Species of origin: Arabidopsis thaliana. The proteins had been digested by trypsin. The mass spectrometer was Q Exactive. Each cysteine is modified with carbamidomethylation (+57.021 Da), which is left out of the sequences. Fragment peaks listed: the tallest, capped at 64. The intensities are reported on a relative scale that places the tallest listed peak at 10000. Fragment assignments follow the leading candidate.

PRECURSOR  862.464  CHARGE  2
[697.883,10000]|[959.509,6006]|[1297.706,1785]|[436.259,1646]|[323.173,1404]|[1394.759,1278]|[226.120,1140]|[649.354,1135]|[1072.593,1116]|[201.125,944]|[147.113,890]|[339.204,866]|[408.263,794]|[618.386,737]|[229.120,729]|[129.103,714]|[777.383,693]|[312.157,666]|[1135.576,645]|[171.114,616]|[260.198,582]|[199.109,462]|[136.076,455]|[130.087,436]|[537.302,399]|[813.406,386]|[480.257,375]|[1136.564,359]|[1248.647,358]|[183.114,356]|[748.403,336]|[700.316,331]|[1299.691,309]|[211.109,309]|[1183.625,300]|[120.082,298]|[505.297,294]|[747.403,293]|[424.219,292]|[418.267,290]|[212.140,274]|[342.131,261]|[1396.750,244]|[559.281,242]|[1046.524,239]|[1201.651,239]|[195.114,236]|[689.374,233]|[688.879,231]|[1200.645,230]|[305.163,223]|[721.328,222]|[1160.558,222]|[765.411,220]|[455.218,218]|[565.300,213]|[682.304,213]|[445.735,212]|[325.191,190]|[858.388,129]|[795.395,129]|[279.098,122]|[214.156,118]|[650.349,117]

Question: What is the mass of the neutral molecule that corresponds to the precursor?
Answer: Subtract 1.00728 from the m/z and multiply the result by 2: 1722.913 Da.

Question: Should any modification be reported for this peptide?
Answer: Nope.

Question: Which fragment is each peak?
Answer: 129.103 (y1-H2O) | 130.087 (y1-NH3) | 147.113 (y1) | 171.114 (int TP-CO) | 195.114 (int PP) | 199.109 (int TP) | 201.125 (a2) | 211.109 (b2-H2O) | 226.120 (int PQ) | 229.120 (b2) | 260.198 (y2) | 312.157 (b3-H2O) | 323.173 (int PPQ) | 339.204 (int PQI) | 342.131 (int PED) | 418.267 (y4) | 424.219 (int TPPQ) | 436.259 (int PPQI) | 455.218 (int IPED) | 480.257 (y9++) | 505.297 (y5) | 565.300 (int PQIPE) | 618.386 (y6) | 649.354 (y12++) | 688.879 (y13-H2O++) | 689.374 (y13-NH3++) | 697.883 (y13++) | 747.403 (b7-H2O) | 748.403 (y14++) | 765.411 (b7) | 959.509 (y9) | 1072.593 (y10) | 1183.625 (y11-NH3) | 1200.645 (y11) | 1201.651 (y11 iso1) | 1297.706 (y12) | 1394.759 (y13)

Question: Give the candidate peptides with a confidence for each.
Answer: EVTPPQIPEDLSSAIK [almost certain, 99%]